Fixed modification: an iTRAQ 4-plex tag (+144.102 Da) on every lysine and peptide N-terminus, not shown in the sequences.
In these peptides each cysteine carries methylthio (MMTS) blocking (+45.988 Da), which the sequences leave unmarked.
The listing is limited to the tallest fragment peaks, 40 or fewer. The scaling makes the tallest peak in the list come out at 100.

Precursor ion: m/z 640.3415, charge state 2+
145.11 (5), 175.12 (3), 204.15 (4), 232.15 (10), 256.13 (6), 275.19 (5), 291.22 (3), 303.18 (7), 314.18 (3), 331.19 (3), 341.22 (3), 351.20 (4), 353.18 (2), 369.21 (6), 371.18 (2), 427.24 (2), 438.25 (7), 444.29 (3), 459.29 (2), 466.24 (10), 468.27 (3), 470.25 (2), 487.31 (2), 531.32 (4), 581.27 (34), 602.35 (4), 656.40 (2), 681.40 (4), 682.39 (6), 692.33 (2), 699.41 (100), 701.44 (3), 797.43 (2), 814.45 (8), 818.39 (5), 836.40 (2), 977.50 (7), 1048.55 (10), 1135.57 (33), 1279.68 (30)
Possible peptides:
1. SAYDPASLVGR - very strong
Modifications: only the fixed ones
Mass error: -0.4 ppm
Backbone bonds with an ion: 8 of 10
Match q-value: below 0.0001
Species: Acidithiobacillus ferrooxidans
Observed mass: 1278.668 Da
Ion assignments: y7 (699.41); b4 (581.27); parent (1279.68); b9 (1048.55); b3 (466.24); y8 (814.45); a3 (438.25); y9 (977.50); b2 (303.18); y7-NH3 (682.39); int PAS (256.13); int PASL (369.21); a2 (275.19); b7-H2O (818.39); y7-H2O (681.40); y5 (531.32); y6 (602.35); y1 (175.12); y3-NH3 (314.18); y4 (444.29); b7 (836.40); y8-NH3 (797.43)

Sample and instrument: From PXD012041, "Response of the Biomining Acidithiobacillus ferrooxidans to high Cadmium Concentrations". Species: Acidithiobacillus ferrooxidans ATCC 53993. Peptides were generated by digestion with trypsin. Instrument: TripleTOF 5600.